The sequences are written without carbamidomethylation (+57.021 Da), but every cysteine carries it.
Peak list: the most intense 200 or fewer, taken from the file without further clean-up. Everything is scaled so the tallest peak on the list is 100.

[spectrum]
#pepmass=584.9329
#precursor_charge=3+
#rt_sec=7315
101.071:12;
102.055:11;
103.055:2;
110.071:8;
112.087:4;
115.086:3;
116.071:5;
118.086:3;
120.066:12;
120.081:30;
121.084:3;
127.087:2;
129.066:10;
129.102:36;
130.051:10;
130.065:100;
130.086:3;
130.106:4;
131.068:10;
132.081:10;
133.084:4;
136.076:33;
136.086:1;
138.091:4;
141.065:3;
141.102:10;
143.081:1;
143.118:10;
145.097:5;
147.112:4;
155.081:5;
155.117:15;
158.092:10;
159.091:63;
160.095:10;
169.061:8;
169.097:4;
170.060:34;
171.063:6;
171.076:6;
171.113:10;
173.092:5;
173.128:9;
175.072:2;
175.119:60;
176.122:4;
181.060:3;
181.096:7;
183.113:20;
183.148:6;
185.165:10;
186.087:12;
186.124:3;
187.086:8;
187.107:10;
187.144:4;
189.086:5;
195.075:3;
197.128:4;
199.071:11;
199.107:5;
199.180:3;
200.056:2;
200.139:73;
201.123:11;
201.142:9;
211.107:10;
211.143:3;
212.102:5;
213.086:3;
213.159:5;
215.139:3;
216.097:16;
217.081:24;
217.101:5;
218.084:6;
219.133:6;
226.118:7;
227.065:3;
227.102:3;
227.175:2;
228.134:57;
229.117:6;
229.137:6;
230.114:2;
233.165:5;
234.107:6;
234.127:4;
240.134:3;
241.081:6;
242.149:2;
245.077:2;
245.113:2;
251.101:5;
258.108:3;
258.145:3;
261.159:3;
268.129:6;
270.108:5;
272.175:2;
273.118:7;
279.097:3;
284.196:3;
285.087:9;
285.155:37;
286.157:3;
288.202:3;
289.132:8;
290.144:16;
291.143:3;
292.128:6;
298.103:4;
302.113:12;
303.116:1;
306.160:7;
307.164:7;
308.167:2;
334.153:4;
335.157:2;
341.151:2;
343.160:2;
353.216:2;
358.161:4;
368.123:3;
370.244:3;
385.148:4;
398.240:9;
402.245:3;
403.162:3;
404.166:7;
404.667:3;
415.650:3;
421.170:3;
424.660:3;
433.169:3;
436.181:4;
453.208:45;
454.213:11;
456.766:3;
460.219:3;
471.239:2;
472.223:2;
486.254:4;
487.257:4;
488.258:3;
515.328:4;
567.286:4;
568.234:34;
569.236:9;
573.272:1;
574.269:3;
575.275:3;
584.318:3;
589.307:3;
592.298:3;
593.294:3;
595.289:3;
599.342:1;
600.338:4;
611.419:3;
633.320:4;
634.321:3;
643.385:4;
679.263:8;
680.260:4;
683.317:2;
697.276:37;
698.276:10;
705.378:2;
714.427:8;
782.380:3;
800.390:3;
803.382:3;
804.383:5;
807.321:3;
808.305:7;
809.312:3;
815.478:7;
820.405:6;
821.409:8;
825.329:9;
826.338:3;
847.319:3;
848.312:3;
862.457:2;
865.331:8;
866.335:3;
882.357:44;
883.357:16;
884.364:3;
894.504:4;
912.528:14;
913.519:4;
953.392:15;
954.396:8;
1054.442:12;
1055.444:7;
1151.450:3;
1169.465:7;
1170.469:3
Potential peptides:
* NLGLWDTAGQEDYDR	99%
Modifications: none
Molecular formula: C75H109N21O28
Theoretical neutral mass: 1751.7751 Da
Precursor error: +1.0 ppm
Intensity explained: 55%
Bonds covered: 13 of 14
Measured neutral mass: 1751.777 Da
Stretches of unproven order: N1-L2
Peak identities:
200.139 a2
159.091 immonium W
175.119 y1
228.134 b2
453.208 y3
882.357 y7
697.276 y5
285.155 b3
568.234 y4
136.076 immonium Y
217.081 DT internal
290.144 y2
883.357 y7 isotope
953.392 y8
101.071 immonium Q
1054.442 y9
186.087 GQ internal
302.113 WD internal
199.071 DT-H2O internal
102.055 immonium E
454.213 y3 isotope
698.276 y5 isotope
143.118 LG-CO internal
211.107 b2-NH3
160.095 immonium W isotope
129.066 AG internal
158.092 y1-NH3
171.113 LG internal
201.142 a2 isotope
825.329 y6
398.240 b4
569.236 y4 isotope
865.331 y7-NH3
679.263 y5-H2O
954.396 y8 isotope
1169.465 y10
808.305 y6-NH3
404.166 y6-H2O(2+)
1055.444 y9 isotope
273.118 y2-NH3
229.137 b2 isotope
218.084 DT internal isotope
268.129 b3-NH3
173.092 TA internal
145.097 TA-CO internal
155.081 TA-H2O internal
189.086 DT-CO internal
251.101 DY-CO internal
212.102 TAG-H2O internal
567.286 b5-NH3
176.122 y1 isotope
385.148 WDT-H2O internal
112.087 immonium R-NH3
436.181 y3-NH3
680.260 y5-H2O isotope
1151.450 y10-H2O
286.157 b3 isotope
258.108 QE internal
807.321 y6-H2O
404.667 y6-H2O(2+) isotope
279.097 DY internal
866.335 y7-NH3 isotope
403.162 WDT internal
370.244 a4
809.312 y6-NH3 isotope
826.338 y6 isotope
800.390 b7
433.169 y7-NH3(2+)
284.196 LGL internal
782.380 b7-H2O
1170.469 y10 isotope
227.065 ED-H2O internal
884.364 y7 2nd isotope
245.077 ED internal
230.114 TAG internal
303.116 WD internal isotope

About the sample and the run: The sample analysed here came from Homo sapiens. Fragmentation method: HCD.